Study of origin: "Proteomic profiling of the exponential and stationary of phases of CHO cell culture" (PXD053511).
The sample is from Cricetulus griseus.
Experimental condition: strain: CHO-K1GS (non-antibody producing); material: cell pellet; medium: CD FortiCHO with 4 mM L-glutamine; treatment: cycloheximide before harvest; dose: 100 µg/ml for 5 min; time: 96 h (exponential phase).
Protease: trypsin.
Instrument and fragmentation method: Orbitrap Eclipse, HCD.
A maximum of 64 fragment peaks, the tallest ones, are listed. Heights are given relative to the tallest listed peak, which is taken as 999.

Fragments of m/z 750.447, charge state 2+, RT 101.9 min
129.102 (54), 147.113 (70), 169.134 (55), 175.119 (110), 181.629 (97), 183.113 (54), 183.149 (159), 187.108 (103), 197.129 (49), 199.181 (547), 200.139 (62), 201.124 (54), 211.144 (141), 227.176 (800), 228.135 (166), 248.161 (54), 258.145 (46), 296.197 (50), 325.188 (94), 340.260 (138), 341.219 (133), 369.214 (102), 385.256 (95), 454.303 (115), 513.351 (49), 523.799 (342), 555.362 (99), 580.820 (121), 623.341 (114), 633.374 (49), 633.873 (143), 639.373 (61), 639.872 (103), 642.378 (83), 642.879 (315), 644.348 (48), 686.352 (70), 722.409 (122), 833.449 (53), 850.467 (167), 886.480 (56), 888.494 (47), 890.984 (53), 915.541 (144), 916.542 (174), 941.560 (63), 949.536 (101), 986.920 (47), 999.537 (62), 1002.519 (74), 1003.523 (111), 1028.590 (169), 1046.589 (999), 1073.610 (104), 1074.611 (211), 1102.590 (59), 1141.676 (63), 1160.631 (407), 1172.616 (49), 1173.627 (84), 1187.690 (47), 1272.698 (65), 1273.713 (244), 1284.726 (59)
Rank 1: ILLNPVQVFDITK - high, 99%
PTMs: none; Chemical formula: C71H118N16O19; Bond coverage: 9 of 12; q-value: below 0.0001
Peak identities:
m/z 1046.589: y9
m/z 227.176: b2
m/z 199.181: a2
m/z 1160.631: y10
m/z 523.799: y9(2+)
m/z 1273.713: y11
m/z 850.467: y7
m/z 228.135: int(LN)
m/z 340.260: b3
m/z 341.219: int(LLN)
m/z 722.409: y6
m/z 580.820: y10(2+)
m/z 454.303: b4
m/z 623.341: y5
m/z 949.536: y8
m/z 325.188: int(LNP)
m/z 686.352: int(PVQVFD)
m/z 147.113: y1
m/z 200.139: int(LN-CO)
m/z 169.134: int(PV-CO)
m/z 129.102: y1-H2O
m/z 248.161: y2
m/z 833.449: y7-NH3
m/z 197.129: int(PV)